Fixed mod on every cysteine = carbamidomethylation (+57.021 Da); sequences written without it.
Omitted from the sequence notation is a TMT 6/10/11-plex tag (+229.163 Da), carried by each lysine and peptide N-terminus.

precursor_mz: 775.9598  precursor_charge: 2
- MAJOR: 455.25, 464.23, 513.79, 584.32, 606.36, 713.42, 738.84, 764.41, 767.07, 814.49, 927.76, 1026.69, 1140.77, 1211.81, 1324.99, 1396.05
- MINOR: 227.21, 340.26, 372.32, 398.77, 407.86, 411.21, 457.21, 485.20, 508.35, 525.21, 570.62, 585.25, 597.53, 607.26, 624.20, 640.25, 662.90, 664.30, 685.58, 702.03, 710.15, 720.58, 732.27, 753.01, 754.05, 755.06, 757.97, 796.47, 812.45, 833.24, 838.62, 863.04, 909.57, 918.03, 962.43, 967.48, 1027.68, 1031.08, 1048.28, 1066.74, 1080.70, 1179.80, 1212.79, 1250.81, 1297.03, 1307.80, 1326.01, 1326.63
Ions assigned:
y2 227.21
y3 340.26
b2 372.32
y4 411.21
b3 485.20
y5-NH3 508.35
y5 525.21
b4 584.32
b4 isotope 585.25
a5 685.58
b5 713.42
y7-NH3 720.58
precursor-H2O++ 767.07
b6-H2O 796.47
b6 814.49
y8 838.62
b7-H2O 909.57
b7 927.76
y9 967.48
b8 1026.69
b8 isotope 1027.68
y10 1066.74
b9 1140.77
y11 1179.80
b10 1211.81
b10 isotope 1212.79
y12 1250.81
b11-NH3 1307.80
b11 1324.99
b11 isotope 1326.01
b12 1396.05
Peptide call: AALVETLVNAIAH
Assignment confidence: 99%
Other contenders: none
Modifications: only the fixed ones
Elemental formula: C67[13C]4H120N17[15N]O20
Calculated mass: 1549.9031 Da
Error: +1.3 ppm
Matched intensity: 54%
Bond coverage: 12 of 12
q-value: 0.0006
Protein: Ribosome production factor 1 (PAPYR_6219, A0ABQ8UI52)
Neutral mass: 1549.905 Da
Cleavage: one end was not made by the enzyme

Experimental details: Sample: Paratrimastix pyriformis. Peptides were produced with trypsin as the protease. Spectra were recorded on Orbitrap Fusion using CID fragmentation. Fragment m/z values are accurate only to about 0.5.